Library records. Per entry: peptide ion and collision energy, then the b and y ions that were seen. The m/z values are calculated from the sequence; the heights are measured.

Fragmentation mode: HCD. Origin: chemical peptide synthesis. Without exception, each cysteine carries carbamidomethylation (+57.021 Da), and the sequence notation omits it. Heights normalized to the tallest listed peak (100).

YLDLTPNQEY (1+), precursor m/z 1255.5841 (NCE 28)
#1 [182.081, 3%] = y1
#2 [277.155, 2%] = b2
#3 [311.124, 1%] = y2
#4 [392.182, 7%] = b3
#5 [439.182, 7%] = y3
#6 [505.266, 2%] = b4
#7 [553.225, 4%] = y4
#8 [606.313, 7%] = b5
#9 [650.278, 100%] = y5
#10 [703.366, 1%] = b6
#11 [751.326, 15%] = y6
#12 [817.409, 1%] = b7
#13 [864.410, 1%] = y7
#14 [945.468, 2%] = b8
#15 [979.437, 1%] = y8
#16 [1074.510, 4%] = b9

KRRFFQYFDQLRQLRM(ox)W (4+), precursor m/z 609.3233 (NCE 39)
#1 [205.097, 63%] = y1
#2 [368.224, 15%] = b5^2
#3 [432.254, 11%] = b6^2
#4 [513.785, 13%] = b7^2
#5 [562.639, 12%] = b12^3
#6 [573.814, 12%] = y8^2
#7 [587.319, 14%] = b8^2
#8 [605.325, 11%] = b13^3
#9 [643.020, 8%] = b14^3
#10 [644.833, 100%] = b9^2
#11 [708.862, 22%] = b10^2
#12 [765.404, 8%] = b11^2

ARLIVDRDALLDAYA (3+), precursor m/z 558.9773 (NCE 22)
#1 [253.118, 9%] = y2
#2 [324.155, 1%] = y3
#3 [412.759, 1%] = b7^2
#4 [439.182, 1%] = y4
#5 [470.272, 1%] = b8^2
#6 [505.791, 1%] = b9^2
#7 [562.333, 4%] = b10^2
#8 [618.875, 4%] = b11^2
#9 [668.409, 1%] = b6
#10 [676.388, 26%] = b12^2
#11 [711.907, 100%] = b13^2
#12 [793.438, 29%] = b14^2

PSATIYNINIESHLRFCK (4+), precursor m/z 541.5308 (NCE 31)
#1 [147.113, 5%] = y1
#2 [185.092, 4%] = b2
#3 [256.129, 8%] = b3
#4 [307.143, 4%] = y2
#5 [357.177, 25%] = b4
#6 [362.202, 1%] = y5^2
#7 [397.210, 2%] = y9^3
#8 [430.732, 7%] = y6^2
#9 [454.212, 3%] = y3
#10 [470.261, 37%] = b5
#11 [472.919, 2%] = y11^3
#12 [474.248, 18%] = y7^2
#13 [538.769, 39%] = y8^2
#14 [565.287, 2%] = y13^3
#15 [595.311, 45%] = y9^2
#16 [610.313, 6%] = y4
#17 [633.324, 15%] = b6
#18 [652.332, 100%] = y10^2
#19 [708.874, 22%] = y11^2
#20 [723.397, 5%] = y5
#21 [747.367, 20%] = b7
#22 [765.896, 16%] = y12^2
#23 [847.428, 4%] = y13^2
#24 [860.451, 5%] = b8
#25 [860.456, 5%] = y6
#26 [947.488, 7%] = y7
#27 [974.494, 1%] = b9
#28 [1076.531, 6%] = y8
#29 [1303.653, 1%] = b12
#30 [1303.658, 1%] = y10

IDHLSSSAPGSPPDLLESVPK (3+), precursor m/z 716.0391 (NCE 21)
#1 [147.113, 1%] = y1
#2 [229.118, 1%] = b2
#3 [244.166, 6%] = y2
#4 [327.166, 1%] = b6^2
#5 [343.234, 1%] = y3
#6 [366.177, 1%] = b3
#7 [370.682, 1%] = b7^2
#8 [406.201, 1%] = b8^2
#9 [430.266, 1%] = y4
#10 [454.727, 2%] = b9^2
#11 [479.261, 1%] = b4
#12 [483.238, 4%] = b10^2
#13 [499.282, 1%] = y9^2
#14 [526.754, 14%] = b11^2
#15 [547.808, 100%] = y10^2
#16 [559.309, 1%] = y5
#17 [575.280, 5%] = b12^2
#18 [591.324, 5%] = y11^2
#19 [623.807, 1%] = b13^2
#20 [653.325, 1%] = b6
#21 [668.361, 37%] = y13^2
#22 [672.393, 1%] = y6
#23 [681.320, 1%] = b14^2
#24 [703.880, 1%] = y14^2
#25 [737.862, 1%] = b15^2
#26 [740.357, 2%] = b7
#27 [785.477, 1%] = y7
#28 [794.404, 5%] = b16^2
#29 [811.394, 20%] = b8
#30 [834.428, 1%] = y17^2
#31 [900.504, 1%] = y8
#32 [951.976, 1%] = b19^2
#33 [965.469, 3%] = b10
#34 [997.556, 9%] = y9
#35 [1052.501, 17%] = b11
#36 [1094.609, 15%] = y10
#37 [1181.641, 1%] = y11
#38 [1238.663, 2%] = y12
#39 [1335.715, 1%] = y13